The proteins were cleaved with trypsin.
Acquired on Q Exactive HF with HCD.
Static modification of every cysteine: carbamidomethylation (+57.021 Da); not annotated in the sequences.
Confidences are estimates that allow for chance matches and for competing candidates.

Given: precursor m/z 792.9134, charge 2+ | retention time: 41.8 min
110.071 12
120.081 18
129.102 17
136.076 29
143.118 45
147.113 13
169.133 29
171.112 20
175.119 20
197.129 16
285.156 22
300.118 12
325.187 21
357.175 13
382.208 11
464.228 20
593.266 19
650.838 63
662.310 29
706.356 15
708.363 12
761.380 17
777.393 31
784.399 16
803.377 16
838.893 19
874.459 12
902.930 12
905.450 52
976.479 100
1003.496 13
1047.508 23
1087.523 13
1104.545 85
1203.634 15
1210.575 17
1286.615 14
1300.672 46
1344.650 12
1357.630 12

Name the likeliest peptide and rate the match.
GLNPVQAQALEASMR (prob. 0.99)

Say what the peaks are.
143.118 a2
169.133 PV-CO internal
171.112 b2
175.119 y1
197.129 PV internal
285.156 b3
325.187 LNP internal
382.208 b4
464.228 y4
593.266 y5
650.838 y12²⁺
706.356 y6
777.393 y7
784.399 prec-NH3²⁺
905.450 y8
976.479 y9
1087.523 y10-NH3
1104.545 y10
1300.672 y12

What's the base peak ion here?
For m/z 976.479, the assignment is y9: the last 9 residues (AQALEASMR), charge 1+.

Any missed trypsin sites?
No site was missed.